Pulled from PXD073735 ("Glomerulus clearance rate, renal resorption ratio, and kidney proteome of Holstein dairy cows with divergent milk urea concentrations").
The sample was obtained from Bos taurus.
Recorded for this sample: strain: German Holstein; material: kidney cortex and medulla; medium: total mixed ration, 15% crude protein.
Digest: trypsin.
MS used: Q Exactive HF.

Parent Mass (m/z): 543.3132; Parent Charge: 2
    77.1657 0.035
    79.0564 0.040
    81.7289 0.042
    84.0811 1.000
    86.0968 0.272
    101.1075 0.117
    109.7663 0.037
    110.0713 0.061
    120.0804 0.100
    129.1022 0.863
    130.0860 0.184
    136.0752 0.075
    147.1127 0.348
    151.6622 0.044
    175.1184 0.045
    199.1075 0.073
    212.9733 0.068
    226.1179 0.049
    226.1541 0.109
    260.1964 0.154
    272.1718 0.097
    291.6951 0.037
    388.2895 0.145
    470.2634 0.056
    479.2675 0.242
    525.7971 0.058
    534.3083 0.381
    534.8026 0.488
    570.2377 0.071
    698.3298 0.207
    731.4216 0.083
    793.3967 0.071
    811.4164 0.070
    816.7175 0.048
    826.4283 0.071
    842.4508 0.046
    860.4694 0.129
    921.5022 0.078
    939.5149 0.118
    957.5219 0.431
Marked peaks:
147.1127: y1
260.1964: y2
388.2895: y3
731.4216: y6
860.4694: y7
957.5219: y8
479.2675: y8++
226.1541: b2
698.3298: b6
826.4283: b7
939.5149: b8
470.2634: b8++
129.1022: y1-H2O
130.0860: y1-NH3
842.4508: y7-H2O
921.5022: b8-H2O
101.1075: a1
534.3083: p-H2O++
534.8026: p-NH3++
570.2377: internal PEDLD
84.0811: Imm-K-NH3
86.0968: Imm-L/I
Ranked matches:
1) KPEDLDKLK [very high]
Modifications: none | Molecular formula: C48H84N12O16 | Calculated monoisotopic mass: 1084.6128 Da | Error: -0.9 ppm | Share of listed intensity explained: 84% | Cleavages seen: 6 of 8 | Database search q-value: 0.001 | Protein match: Glutathione S-transferase A1 (GSTA1, Q28035) | Position in protein: 37-45 | Organism: Bos taurus